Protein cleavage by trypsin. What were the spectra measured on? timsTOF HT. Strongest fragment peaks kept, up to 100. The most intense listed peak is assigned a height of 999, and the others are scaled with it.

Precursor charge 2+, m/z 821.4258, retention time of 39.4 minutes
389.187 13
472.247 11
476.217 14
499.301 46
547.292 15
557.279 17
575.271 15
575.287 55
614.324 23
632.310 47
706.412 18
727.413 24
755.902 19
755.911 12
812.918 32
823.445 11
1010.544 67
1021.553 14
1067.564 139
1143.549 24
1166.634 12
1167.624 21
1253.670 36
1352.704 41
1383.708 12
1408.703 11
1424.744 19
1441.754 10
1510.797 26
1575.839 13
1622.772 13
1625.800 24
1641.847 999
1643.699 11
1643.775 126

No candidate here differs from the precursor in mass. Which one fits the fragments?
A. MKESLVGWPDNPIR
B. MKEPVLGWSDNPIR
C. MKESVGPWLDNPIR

C
Matched b and y ions stand at 9 for A, 7 for B and 14 for C.

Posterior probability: 99%
Ions assigned: {"389.187": "b3", "476.217": "b4", "499.301": "y4", "547.292": "a5", "557.279": "b5-18", "575.287": "b5", "614.324": "y5", "632.310": "b6", "727.413": "y6", "755.902": "y13^2+", "812.918": "parent-17^2+", "1010.544": "y8", "1067.564": "y9", "1143.549": "b10", "1166.634": "y10", "1253.670": "y11", "1510.797": "y13", "1641.847": "parent"}